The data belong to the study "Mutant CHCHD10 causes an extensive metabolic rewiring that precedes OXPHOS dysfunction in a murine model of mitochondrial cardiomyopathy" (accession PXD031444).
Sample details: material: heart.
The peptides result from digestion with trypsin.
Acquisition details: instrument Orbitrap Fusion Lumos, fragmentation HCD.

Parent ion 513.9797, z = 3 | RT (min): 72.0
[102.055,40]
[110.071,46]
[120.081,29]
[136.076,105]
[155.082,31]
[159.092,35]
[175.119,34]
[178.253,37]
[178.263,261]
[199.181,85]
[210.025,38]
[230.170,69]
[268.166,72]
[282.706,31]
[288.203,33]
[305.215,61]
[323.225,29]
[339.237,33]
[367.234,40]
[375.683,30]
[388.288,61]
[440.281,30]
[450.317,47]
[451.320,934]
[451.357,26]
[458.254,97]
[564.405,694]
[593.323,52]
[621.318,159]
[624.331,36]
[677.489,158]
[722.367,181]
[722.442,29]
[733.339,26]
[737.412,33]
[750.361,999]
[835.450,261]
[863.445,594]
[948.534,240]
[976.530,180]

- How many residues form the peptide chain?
  10 residues long.

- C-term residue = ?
  Lysine, symbol K.

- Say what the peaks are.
  451.320 -> y1 +K(tmtpro), 564.405 -> y2 +L, 282.706 -> y2²⁺, 677.489 -> y3 +L, 458.254 -> b4, 621.318 -> b5 +Y, 750.361 -> b6 +E, 375.683 -> b6²⁺, 863.445 -> b7 +L, 976.530 -> b8 +L, 733.339 -> b6-NH3, 593.323 -> a5, 722.367 -> a6, 835.450 -> a7, 948.534 -> a8, 102.055 -> imm(E), 136.076 -> imm(Y), 305.215 -> tag ion

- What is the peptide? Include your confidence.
  RLGMYELLLK(tmtpro)
Match confidence: confident

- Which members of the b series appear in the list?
  b4, b5, b6, b7 and b8.

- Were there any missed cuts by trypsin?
  1, on the C-terminal side of R1.